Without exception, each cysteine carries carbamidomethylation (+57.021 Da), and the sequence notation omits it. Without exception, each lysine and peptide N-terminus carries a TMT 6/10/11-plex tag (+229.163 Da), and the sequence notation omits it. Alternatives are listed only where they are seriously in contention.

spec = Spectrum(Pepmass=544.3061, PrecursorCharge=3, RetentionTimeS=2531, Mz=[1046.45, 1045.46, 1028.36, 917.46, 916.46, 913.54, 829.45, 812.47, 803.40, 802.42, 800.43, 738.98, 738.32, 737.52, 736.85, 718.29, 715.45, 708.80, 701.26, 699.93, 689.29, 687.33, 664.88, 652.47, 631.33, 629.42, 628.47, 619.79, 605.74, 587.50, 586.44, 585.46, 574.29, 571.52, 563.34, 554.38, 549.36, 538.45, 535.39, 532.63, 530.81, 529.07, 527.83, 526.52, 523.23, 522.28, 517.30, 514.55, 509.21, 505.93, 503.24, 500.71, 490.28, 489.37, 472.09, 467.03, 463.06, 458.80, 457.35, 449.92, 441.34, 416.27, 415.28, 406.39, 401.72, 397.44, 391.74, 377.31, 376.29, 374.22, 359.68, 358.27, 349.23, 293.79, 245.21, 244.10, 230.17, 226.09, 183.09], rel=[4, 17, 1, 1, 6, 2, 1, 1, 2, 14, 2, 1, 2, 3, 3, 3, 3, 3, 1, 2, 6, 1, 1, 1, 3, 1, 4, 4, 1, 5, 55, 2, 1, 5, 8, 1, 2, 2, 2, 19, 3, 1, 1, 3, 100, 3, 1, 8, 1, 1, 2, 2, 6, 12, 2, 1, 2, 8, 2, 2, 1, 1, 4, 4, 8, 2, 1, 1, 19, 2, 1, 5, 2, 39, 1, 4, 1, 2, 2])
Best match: SQEDLNEPIK
Est. probability: 0.99
Modified residues: only the fixed ones
Calculated monoisotopic mass: 1629.8979 Da
Error: -0.9 ppm
Intensity explained: 67%
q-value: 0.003
Protein: CLIP-associating protein 1 (CLASP1, Q7Z460)
Protein positions: 1196-1205
Measured neutral mass: 1629.896 Da
Fragment annotation: 293.79 = y3^2, 376.29 = y1, 377.31 = y1 M+1, 401.72 = b5^2, 415.28 = y5^2, 458.80 = b6^2, 489.37 = y2, 523.23 = b7^2, 586.44 = y3, 587.50 = y3 M+1, 628.47 = b9^2, 689.29 = b4, 715.45 = y4, 802.42 = b5, 803.40 = b5 M+1, 916.46 = b6, 917.46 = b6 M+1, 1045.46 = b7, 1046.45 = b7 M+1

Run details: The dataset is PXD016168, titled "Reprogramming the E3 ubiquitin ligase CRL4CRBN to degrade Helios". Taxon: Homo sapiens. Protein cleavage by trypsin. Instrument: Orbitrap Fusion Lumos; fragmentation: CID. The fragment scans are low resolution (about ±0.5 m/z).